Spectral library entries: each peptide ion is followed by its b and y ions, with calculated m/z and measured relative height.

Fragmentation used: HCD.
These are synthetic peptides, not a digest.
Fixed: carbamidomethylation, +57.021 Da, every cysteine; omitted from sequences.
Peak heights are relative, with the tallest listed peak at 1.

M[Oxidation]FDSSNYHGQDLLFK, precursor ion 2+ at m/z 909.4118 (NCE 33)
[147.113,0.483] (y_1)
[294.181,1.000] (y_2)
[295.111,0.386] (b_2)
[407.265,0.304] (y_3)
[410.138,0.342] (b_3)
[479.261,0.016] (y_8++)
[497.170,0.094] (b_4)
[520.349,0.286] (y_4)
[584.202,0.014] (b_5)
[635.376,0.091] (y_5)
[649.741,0.216] (b_11++)
[661.330,0.049] (y_11++)
[698.245,0.023] (b_6)
[704.846,0.177] (y_12++)
[706.283,0.058] (b_12++)
[762.360,0.152] (y_13++)
[763.435,0.070] (y_6)
[820.456,0.613] (y_7)
[835.894,0.093] (y_14++)
[861.308,0.076] (b_7)
[957.515,0.489] (y_8)
[998.367,0.116] (b_8)
[1055.389,0.018] (b_9)
[1120.579,0.161] (y_9)
[1183.447,0.018] (b_10)
[1298.474,0.123] (b_11)
[1321.654,0.128] (y_11)
[1408.686,0.125] (y_12)
[1411.558,0.085] (b_12)
[1524.642,0.115] (b_13)

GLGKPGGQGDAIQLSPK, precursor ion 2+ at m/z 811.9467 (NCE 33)
[147.113,0.051] (y_1)
[171.113,0.037] (b_2)
[228.134,0.029] (b_3)
[244.166,0.370] (y_2)
[331.198,0.178] (y_3)
[356.229,0.070] (b_4)
[434.220,0.005] (b_10++)
[444.282,0.044] (y_4)
[453.282,0.036] (b_5)
[469.738,0.009] (b_11++)
[510.303,0.014] (b_6)
[526.280,0.008] (b_12++)
[567.325,0.014] (b_7)
[572.340,0.102] (y_5)
[590.309,0.014] (b_13++)
[634.336,0.267] (y_13++)
[690.367,0.011] (b_15++)
[695.383,0.024] (b_8)
[698.383,0.089] (y_14++)
[726.894,0.118] (y_15++)
[752.405,0.006] (b_9)
[756.461,0.105] (y_7)
[783.436,0.020] (y_16++)
[867.432,0.032] (b_10)
[871.488,0.019] (y_8)
[928.510,0.072] (y_9)
[938.469,0.052] (b_11)
[1051.553,0.040] (b_12)
[1056.568,0.021] (y_10)
[1113.590,0.055] (y_11)
[1170.611,0.076] (y_12)
[1179.612,0.038] (b_13)
[1267.664,1.000] (y_13)
[1292.696,0.029] (b_14)
[1379.728,0.075] (b_15)
[1452.781,0.011] (y_15)

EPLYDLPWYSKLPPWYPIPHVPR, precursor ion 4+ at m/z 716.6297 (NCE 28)
[175.119,0.022] (y_1)
[227.103,0.018] (b_2)
[254.653,0.029] (y_4++)
[272.172,0.086] (y_2)
[303.180,0.493] (y_5++)
[340.187,0.016] (b_3)
[359.722,0.009] (y_6++)
[371.240,0.043] (y_3)
[408.248,0.287] (y_7++)
[453.584,0.119] (y_11+++)
[489.780,0.113] (y_8++)
[503.250,0.028] (b_4)
[508.299,0.052] (y_4)
[605.352,1.000] (y_5)
[617.342,0.024] (y_15+++)
[618.277,0.012] (b_5)
[631.346,0.103] (y_10++)
[679.368,0.035] (y_16+++)
[679.872,0.750] (y_11++)
[711.719,0.472] (y_17+++)
[718.436,0.063] (y_6)
[731.361,0.067] (b_6)
[736.414,0.041] (y_12++)
[749.414,0.114] (y_18+++)
[753.387,0.031] (b_12++)
[787.756,0.040] (y_19+++)
[800.462,0.019] (y_13++)
[815.489,0.800] (y_7)
[842.111,0.025] (y_20+++)
[843.978,0.066] (y_14++)
[850.440,0.007] (b_14++)
[925.509,0.104] (y_15++)
[943.480,0.042] (b_15++)
[978.552,0.094] (y_8)
[1014.493,0.008] (b_8)
[1018.549,0.049] (y_16++)
[1025.011,0.047] (b_16++)
[1067.075,0.097] (y_17++)
[1073.538,0.009] (b_17++)
[1164.631,0.021] (y_9)
[1177.556,0.008] (b_9)
[1261.684,0.041] (y_10)
[1262.662,0.025] (y_20++)
[1358.737,0.064] (y_11)
[1392.683,0.009] (b_11)

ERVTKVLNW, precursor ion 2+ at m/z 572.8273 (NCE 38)
[205.097,0.418] (y_1)
[286.151,0.208] (b_2)
[319.140,0.373] (y_2)
[357.219,0.239] (b_6++)
[385.219,0.066] (b_3)
[413.761,0.256] (b_7++)
[432.224,0.028] (y_3)
[470.782,0.092] (b_8++)
[486.267,0.266] (b_4)
[508.306,0.034] (y_8++)
[614.362,1.000] (b_5)
[713.430,0.699] (b_6)
[826.515,0.557] (b_7)
[940.557,0.224] (b_8)